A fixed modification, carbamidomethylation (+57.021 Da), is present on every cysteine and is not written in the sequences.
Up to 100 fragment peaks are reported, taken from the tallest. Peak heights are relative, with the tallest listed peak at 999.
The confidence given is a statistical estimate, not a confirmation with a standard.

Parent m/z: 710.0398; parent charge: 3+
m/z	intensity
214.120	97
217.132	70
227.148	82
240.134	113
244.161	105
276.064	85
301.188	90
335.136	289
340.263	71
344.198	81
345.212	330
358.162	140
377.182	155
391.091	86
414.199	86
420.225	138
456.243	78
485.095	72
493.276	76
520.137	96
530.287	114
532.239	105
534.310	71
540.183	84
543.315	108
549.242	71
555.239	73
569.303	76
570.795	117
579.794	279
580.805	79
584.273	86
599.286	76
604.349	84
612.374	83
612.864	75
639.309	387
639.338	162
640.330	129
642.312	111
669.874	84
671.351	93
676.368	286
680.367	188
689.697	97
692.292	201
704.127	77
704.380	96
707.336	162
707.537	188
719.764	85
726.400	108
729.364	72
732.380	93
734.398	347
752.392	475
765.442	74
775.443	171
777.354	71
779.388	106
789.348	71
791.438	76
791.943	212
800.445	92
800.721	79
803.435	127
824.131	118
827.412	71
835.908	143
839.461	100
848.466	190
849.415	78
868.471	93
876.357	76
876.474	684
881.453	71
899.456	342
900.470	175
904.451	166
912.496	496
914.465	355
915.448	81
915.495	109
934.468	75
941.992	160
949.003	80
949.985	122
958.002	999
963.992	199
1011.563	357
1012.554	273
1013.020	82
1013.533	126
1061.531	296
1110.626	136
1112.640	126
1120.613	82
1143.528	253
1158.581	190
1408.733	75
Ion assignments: b(2) at 214.120, y(2) at 244.161, internal YGN at 335.136, y(3) at 345.212, internal IED at 358.162, b(3) at 377.182, internal GNIE at 414.199, y(12)^2+ at 669.874, y(6) at 676.368, y(13)^2+ at 734.398, y(7) at 775.443, y(15)-NH3^2+ at 839.461, y(16)^2+ at 876.474, y(8) at 912.496, b(17)-NH3^2+ at 934.468, y(17)-H2O^2+ at 949.003, y(17)^2+ at 958.002, y(9) at 1011.563, y(10) at 1110.626
Candidate: NVYGNIEDLVVHVTMVTPK
Confidence in the match: 99%
Mods: none
Monoisotopic mass: 2127.1034 Da
Mass error: -2.7 ppm
Intensity explained: 33%
Backbone bonds with an ion: 11 of 18
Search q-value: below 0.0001
Observed mass: 2127.098 Da
Order taken from the database: N1-V2, G4-I6, D8-L9, T14-V16, P18-K19
Likely co-fragmented peptide: DCDEFIFWMR (2+, m/z 709.80): b(2) at 276.064, b(3) at 391.091, b(4) at 520.137, y(4) at 639.309, y(5) at 752.392, y(6) at 899.456, y(8) at 1143.528

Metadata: The sample originates from Adineta vaga. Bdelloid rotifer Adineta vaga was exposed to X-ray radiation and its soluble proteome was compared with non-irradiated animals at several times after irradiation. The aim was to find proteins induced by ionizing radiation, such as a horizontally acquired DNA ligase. Conditions of this sample: material: whole animal soluble protein extract. Digested with trypsin. Acquisition instrument: timsTOF Pro.